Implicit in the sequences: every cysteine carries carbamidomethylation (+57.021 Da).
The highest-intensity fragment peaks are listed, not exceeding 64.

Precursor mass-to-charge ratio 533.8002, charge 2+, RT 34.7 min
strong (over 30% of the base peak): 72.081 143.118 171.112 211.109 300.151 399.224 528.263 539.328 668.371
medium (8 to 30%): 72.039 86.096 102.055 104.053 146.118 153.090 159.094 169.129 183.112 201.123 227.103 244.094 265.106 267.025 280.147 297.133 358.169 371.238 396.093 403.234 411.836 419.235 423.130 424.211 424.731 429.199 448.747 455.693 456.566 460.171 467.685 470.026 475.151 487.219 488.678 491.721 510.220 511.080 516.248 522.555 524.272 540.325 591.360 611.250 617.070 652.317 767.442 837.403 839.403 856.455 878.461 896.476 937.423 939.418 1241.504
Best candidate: AVEVEPAPVR
Estimated confidence: 0.99
Modified residues: none; Molecular formula: C47H79N13O15; Calculated monoisotopic mass: 1065.5819 Da; Bonds covered: 5 of 9; Source protein: UPF0179 protein HFX_2840 (HFX_2840, I3R8F1); Position in protein: 68-77; Measured neutral mass: 1065.586 Da
Peak labels: 72.081 [imm V] | 102.055 [imm E] | 143.118 [a2] | 171.112 [b2] | 227.103 [int. EP] | 300.151 [b3] | 371.238 [y3] | 399.224 [b4] | 448.747 [y8^2] | 528.263 [b5] | 539.328 [y5] | 668.371 [y6] | 767.442 [y7] | 878.461 [y8-18] | 896.476 [y8]

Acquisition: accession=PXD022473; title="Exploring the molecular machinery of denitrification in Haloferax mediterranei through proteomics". The sample originates from Haloferax mediterranei ATCC 33500. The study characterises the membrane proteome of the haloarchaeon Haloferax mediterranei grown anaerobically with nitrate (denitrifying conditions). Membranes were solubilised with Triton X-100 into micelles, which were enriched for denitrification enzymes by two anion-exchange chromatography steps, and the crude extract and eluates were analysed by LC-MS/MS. The sample: strain: R-4 (ATCC 33500); material: membrane fraction (detergent micelles); genotype: wild type; treatment: anaerobic with 50 mM nitrate (denitrifying); time: 6 days anaerobic incubation; medium: 20% salt water with 0.5% yeast extract; extract: Triton X-100 solubilised membrane proteins; method: reversed-phase peptide LC, positive ESI QTOF, Auto MS/MS. Digestion enzyme: trypsin. Fragmentation was carried out by CID.